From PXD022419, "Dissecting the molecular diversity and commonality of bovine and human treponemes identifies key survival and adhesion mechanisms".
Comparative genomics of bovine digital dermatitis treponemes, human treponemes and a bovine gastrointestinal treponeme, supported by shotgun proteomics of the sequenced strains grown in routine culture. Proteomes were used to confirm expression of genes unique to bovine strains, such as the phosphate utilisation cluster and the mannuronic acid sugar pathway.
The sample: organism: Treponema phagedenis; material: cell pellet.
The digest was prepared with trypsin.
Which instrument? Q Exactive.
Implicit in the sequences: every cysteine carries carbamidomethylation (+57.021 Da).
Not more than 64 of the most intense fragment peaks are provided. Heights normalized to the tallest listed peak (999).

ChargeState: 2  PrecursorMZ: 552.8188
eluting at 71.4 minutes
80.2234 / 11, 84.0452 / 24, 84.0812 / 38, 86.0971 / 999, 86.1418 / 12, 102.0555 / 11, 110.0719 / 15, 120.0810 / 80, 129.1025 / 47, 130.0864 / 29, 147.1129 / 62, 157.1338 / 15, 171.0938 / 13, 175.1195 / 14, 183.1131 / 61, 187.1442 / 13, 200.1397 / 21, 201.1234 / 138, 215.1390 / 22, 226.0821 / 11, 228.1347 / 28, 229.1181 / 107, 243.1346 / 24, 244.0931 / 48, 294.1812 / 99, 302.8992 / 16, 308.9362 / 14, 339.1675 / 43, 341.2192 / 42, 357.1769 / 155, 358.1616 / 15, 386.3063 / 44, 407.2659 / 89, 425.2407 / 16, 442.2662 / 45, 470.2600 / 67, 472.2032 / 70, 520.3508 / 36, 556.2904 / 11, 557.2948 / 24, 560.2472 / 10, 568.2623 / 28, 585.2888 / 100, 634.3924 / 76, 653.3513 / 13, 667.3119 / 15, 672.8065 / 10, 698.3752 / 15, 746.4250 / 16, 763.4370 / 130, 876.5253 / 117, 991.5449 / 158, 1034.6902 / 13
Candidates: {"IDIENLLFK": "99%"}
PTMs: none
Precursor mass error: +0.3 ppm
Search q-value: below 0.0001
Neutral mass: 1103.623 Da
Order not shown by the fragments: none
Matched peaks: 86.0971 (Imm-L/I), 991.5449 (y8), 357.1769 (int(IEN)), 201.1234 (a2), 763.4370 (y6), 876.5253 (y7), 229.1181 (b2), 585.2888 (b5), 294.1812 (y2), 407.2659 (y3), 120.0810 (Imm-F), 634.3924 (y5), 472.2032 (int(DIEN)), 470.2600 (int(IENL)), 147.1129 (y1), 244.0931 (int(EN)), 129.1025 (y1-H2O), 339.1675 (int(IEN-H2O)), 341.2192 (int(NLL)), 84.0812 (Imm-K-NH3), 520.3508 (y4), 130.0864 (y1-NH3), 228.1347 (int(NL)), 568.2623 (b5-NH3), 84.0452 (Imm-E-H2O), 557.2948 (a5), 243.1346 (int(IE)), 215.1390 (int(IE-CO)), 200.1397 (int(NL-CO)), 698.3752 (b6), 358.1616 (int(DIE)), 226.0821 (int(EN-H2O)), 102.0555 (Imm-E)